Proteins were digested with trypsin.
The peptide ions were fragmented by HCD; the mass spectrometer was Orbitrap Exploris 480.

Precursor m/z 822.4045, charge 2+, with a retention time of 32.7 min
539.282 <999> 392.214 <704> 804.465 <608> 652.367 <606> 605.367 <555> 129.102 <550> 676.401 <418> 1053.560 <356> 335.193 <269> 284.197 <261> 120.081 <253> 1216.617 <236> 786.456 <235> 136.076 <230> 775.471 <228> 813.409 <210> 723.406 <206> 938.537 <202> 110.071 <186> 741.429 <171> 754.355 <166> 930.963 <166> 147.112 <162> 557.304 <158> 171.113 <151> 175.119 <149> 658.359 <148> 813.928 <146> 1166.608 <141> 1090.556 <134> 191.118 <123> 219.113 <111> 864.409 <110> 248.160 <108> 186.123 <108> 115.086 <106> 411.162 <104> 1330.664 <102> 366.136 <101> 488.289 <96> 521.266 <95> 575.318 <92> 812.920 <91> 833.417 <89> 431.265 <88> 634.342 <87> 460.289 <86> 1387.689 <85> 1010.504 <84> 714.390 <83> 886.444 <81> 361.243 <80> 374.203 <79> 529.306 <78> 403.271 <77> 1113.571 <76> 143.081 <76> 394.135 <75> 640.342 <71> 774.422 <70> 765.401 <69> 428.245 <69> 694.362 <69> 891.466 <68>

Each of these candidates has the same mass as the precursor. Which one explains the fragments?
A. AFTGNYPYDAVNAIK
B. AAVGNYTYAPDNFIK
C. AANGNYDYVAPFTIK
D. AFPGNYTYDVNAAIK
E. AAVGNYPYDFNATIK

Candidate C.

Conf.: 99%
Peak identities:
605.367	y5
129.102	y1-H2O
676.401	y6
1053.560	y9
120.081	Imm-F
1216.617	y10
136.076	Imm-Y
775.471	y7
813.409	parent-H2O^2+
938.537	y8
147.112	y1
115.086	a2
411.162	b5-NH3
1330.664	y11
1387.689	y12
361.243	y3
143.081	b2